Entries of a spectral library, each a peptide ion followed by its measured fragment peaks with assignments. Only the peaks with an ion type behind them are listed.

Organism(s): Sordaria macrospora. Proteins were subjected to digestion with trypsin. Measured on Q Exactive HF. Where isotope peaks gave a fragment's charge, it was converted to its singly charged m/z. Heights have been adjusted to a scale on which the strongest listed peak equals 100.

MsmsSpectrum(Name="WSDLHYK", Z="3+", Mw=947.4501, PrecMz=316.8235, data={84.082: (65, "imm K-NH3"), 86.097: (81, "imm L/I"), 88.040: (4, "imm D"), 110.072: (87, "imm H"), 129.103: (49, "y1-H2O"), 130.087: (30, "y1-NH3"), 136.076: (30, "imm Y"), 147.113: (41, "y1"), 159.092: (100, "imm W"), 224.121: (29, "y3++"), 310.176: (49, "y2"), 311.148: (7, "parent-NH3+++"), 338.178: (7, "y5++"), 366.179: (14, "DLH internal"), 372.689: (3, "y6-H2O++"), 381.693: (14, "y6++"), 414.213: (15, "LHY internal"), 447.237: (39, "y3"), 453.211: (6, "SDLH internal"), 560.319: (55, "y4"), 675.346: (13, "y5")})
Match confidence: very high, 99%

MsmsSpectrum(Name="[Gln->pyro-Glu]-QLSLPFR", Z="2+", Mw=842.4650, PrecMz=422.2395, data={60.045: (3, "imm S"), 70.066: (4, "imm P"), 86.097: (46, "imm L/I"), 173.129: (14, "LS-CO internal"), 175.119: (18, "y1"), 197.129: (10, "a2"), 201.123: (2, "LS internal"), 217.134: (2, "PF-CO internal"), 225.123: (4, "b2"), 245.128: (2, "PF internal"), 284.160: (1, "a3"), 294.145: (3, "b3-H2O"), 312.156: (7, "b3"), 322.188: (5, "y2"), 401.231: (2, "y3-H2O"), 402.214: (7, "y3-NH3"), 419.240: (100, "y3"), 532.322: (3, "y4"), 619.357: (9, "y5")})
Match confidence: very high, 99%